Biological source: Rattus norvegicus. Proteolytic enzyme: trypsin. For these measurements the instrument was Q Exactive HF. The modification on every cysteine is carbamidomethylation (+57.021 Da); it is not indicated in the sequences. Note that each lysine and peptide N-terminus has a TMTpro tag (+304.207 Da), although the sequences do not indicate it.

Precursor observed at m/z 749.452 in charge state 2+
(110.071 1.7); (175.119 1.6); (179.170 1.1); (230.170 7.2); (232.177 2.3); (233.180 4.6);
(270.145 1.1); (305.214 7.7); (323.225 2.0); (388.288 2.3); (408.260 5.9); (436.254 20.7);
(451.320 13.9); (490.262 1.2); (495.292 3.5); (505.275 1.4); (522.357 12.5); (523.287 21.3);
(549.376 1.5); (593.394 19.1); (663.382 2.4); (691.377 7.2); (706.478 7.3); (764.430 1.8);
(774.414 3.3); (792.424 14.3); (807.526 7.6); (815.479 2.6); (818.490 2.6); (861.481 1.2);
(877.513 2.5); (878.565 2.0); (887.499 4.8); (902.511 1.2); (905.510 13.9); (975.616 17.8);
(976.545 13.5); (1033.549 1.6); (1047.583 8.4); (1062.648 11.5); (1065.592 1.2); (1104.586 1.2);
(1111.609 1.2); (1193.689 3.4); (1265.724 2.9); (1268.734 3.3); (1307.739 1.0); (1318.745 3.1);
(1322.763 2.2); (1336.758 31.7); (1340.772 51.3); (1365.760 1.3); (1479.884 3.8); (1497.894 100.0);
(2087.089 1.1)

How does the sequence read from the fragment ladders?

A neutral mass of 1496.889 Da follows from the precursor at m/z 749.452 with charge 2+.

With water plus a proton (19.018) as the starting point, the y ladder from the C-terminus reads:
y1 451.320: +432.302 = K(+304.21)
y2 522.357: +71.037 = A
y3 593.394: +71.037 = A
y4 706.478: +113.084 = L/I
y5 807.526: +101.048 = T
y6 878.565: +71.039 = A
y7 975.616: +97.051 = P
y8 1062.648: +87.032 = S
End of the y ladder to MH+: 435.25 = M with the terminal +304.21

b ladder as read from the N-terminus, with a proton (1.007) as the base:
b1 436.254: +435.247 = M with the terminal +304.21
b2 523.287: +87.033 = S
b4 691.377: +168.090 = tentatively A + P, order unknown
b5 792.424: +101.047 = T
b6 905.510: +113.086 = L/I
b7 976.545: +71.035 = A
b8 1047.583: +71.038 = A
The gap from the last b ion to the whole peptide (MH+, less water) is 432.30, which corresponds to K(+304.21)

The assignment is MSPATIAAK, and calculation gives its mass as 1496.888 Da. The masses do not tell L from I, so that choice is not read from the ladders.

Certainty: 99%
Assignments:
  451.320 y1
  522.357 y2
  593.394 y3
  706.478 y4
  807.526 y5
  878.565 y6
  975.616 y7
  1062.648 y8
  436.254 b1
  523.287 b2
  691.377 b4
  792.424 b5
  905.510 b6
  976.545 b7
  1047.583 b8
  505.275 b2-H2O
  774.414 b5-H2O
  887.499 b6-H2O
  408.260 a1
  495.292 a2
  663.382 a4
  764.430 a5
  877.513 a6
  1497.894 prec
  270.145 internal PAT
  305.214 cleaved tag